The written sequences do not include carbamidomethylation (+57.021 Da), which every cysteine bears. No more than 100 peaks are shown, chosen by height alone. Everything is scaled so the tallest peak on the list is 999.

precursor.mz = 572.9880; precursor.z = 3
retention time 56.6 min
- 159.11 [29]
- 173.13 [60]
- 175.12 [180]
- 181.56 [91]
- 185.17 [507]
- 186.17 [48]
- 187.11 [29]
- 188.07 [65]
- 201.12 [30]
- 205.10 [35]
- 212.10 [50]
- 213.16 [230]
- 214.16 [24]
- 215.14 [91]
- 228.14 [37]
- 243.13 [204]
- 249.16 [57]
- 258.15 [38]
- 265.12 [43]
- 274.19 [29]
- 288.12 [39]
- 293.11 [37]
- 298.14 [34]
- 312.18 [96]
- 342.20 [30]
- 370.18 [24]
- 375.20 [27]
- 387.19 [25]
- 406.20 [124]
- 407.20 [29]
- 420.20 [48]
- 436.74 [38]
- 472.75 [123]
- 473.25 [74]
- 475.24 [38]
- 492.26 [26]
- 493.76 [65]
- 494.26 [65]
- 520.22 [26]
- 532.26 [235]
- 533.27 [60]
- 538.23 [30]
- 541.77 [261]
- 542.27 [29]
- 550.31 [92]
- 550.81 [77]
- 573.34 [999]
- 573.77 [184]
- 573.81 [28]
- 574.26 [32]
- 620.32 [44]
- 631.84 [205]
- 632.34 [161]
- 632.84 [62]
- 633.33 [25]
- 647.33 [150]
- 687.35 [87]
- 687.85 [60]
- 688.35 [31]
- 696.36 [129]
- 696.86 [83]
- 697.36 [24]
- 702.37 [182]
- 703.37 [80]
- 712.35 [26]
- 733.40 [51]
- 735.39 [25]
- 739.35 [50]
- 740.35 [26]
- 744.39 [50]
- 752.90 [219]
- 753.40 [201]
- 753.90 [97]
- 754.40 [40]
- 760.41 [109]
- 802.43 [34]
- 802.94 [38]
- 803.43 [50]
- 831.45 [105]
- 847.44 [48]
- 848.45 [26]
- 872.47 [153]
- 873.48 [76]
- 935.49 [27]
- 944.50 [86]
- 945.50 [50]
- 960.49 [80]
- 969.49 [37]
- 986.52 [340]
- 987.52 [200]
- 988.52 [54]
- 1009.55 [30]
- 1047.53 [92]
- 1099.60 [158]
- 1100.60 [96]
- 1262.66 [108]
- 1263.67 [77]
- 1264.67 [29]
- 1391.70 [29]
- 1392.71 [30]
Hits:
- IVLEYLNK(+42.01)K(+42.01)GYHR [90%]
PTMs: acetylation on K8 and acetylation on K9; Intensity explained: 61%; Bonds covered: 12 of 12; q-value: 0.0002; Protein's organism: Saccharomyces cerevisiae; Neutral mass: 1715.942 Da; Residues whose order the peaks leave open: none
Assignments: 175.12 [y1] | 185.17 [a2] | 186.17 [a2 13C] | 213.16 [b2] | 214.16 [b2 13C] | 215.14 [int. LE-CO] | 228.14 [int. LN] | 243.13 [int. LE] | 265.12 [int. EY-CO] | 293.11 [int. EY] | 312.18 [y2] | 342.20 [int. VLE] | 406.20 [int. LEY] | 407.20 [int. LEY 13C] | 436.74 [y6^2] | 475.24 [y3] | 493.76 [y7^2] | 494.26 [y7^2 13C] | 532.26 [y4] | 533.27 [y4 13C] | 550.31 [y8^2] | 550.81 [y8^2 13C] | 631.84 [y9^2] | 632.34 [y9^2 13C] | 632.84 [y9^2 13C2] | 687.35 [y10-H2O^2] | 687.85 [y10-H2O^2 13C] | 688.35 [y10-H2O^2 13C2] | 696.36 [y10^2] | 696.86 [y10^2 13C] | 697.36 [y10^2 13C2] | 702.37 [y5] | 703.37 [y5 13C] | 744.39 [y11-NH3^2] | 752.90 [y11^2] | 753.40 [y11^2 13C] | 753.90 [y11^2 13C2] | 754.40 [y11^2 13C3] | 802.43 [y12^2] | 802.94 [y12^2 13C] | 803.43 [y12^2 13C2] | 872.47 [y6] | 873.48 [y6 13C] | 969.49 [y7-NH3] | 986.52 [y7] | 987.52 [y7 13C] | 988.52 [y7 13C2] | 1099.60 [y8] | 1100.60 [y8 13C] | 1262.66 [y9] | 1263.67 [y9 13C] | 1264.67 [y9 13C2] | 1391.70 [y10] | 1392.71 [y10 13C]

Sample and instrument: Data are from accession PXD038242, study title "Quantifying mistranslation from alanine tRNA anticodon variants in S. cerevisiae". This sample is of Saccharomyces cerevisiae origin. The sample: material: cells; medium: medium lacking leucine and uracil. The protease here was trypsin. Fragmentation was carried out by HCD, with Orbitrap Eclipse as the instrument.